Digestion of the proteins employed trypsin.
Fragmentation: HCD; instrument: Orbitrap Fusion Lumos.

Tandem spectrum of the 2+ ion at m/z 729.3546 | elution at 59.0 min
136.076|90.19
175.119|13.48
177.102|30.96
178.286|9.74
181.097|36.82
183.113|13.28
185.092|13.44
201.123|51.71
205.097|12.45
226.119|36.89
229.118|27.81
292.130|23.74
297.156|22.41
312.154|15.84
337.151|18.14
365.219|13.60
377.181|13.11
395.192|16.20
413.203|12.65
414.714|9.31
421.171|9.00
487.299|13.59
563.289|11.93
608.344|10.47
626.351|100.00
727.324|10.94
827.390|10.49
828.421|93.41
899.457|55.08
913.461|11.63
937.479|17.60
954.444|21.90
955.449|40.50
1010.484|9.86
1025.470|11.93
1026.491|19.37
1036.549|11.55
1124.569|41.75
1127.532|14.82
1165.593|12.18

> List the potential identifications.
GFEPQAPEDLAQR
Conf.: confident, 99%

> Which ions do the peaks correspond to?
y1 at 175.119 | a2 at 177.102 | b2 at 205.097 | int(PQA) at 297.156 | y7(2+) at 414.714 | y4 at 487.299 | y7 at 828.421 | y8 at 899.457 | y9-NH3 at 1010.484 | y10 at 1124.569

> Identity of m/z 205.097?
Peak m/z 205.097 -> b2: the first 2 residues (GF), charge 1+.

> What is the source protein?
DNA-directed RNA polymerase II subunit GRINL1A (POLR2M, P0CAP2), residues 7 to 19.

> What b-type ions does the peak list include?
b2.